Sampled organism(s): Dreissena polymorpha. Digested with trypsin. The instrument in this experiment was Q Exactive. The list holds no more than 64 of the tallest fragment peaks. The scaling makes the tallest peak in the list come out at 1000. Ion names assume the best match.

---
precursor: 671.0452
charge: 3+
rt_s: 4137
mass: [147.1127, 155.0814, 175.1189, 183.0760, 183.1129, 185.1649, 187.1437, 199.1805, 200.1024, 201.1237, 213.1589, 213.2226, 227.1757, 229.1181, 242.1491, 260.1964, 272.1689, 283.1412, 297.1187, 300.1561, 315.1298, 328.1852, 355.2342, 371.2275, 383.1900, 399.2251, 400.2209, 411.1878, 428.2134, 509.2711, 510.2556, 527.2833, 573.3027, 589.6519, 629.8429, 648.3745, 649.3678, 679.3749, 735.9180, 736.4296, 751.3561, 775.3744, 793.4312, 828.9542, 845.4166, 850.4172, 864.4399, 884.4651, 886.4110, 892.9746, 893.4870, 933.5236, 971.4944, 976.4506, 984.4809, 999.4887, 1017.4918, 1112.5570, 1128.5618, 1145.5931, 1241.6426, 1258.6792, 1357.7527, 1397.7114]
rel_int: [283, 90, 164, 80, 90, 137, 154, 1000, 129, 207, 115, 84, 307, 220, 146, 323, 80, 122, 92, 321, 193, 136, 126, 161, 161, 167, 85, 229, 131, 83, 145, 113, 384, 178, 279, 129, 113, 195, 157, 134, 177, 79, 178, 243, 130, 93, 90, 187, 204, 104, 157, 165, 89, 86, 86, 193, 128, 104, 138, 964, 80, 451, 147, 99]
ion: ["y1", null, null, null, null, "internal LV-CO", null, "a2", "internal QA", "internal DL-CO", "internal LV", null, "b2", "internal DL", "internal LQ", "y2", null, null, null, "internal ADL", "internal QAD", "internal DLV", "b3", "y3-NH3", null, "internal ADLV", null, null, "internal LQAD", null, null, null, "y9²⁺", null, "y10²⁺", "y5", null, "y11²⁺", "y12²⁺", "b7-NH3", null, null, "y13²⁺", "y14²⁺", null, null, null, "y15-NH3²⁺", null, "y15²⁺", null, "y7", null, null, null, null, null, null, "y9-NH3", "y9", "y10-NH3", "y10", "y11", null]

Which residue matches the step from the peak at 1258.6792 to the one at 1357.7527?
A difference of 99.0735 is observed; it matches valine (V), residue mass 99.0684.

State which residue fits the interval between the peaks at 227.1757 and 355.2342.
The peaks are 128.0585 apart, matching glutamine (Q) with residue mass 128.0586.

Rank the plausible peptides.
LLQADLVLPDREPYQLK
Match probability: 99%

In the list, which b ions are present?
b2 and b3.

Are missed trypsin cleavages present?
Count: 1. Location: after R11.

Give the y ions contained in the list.
y1, y2, y5, y7, y9, y10, y11, y12, y13, y14 and y15.

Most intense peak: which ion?
What appears at m/z 199.1805 is a2, namely the first 2 residues (LL), charge 1+, minus CO.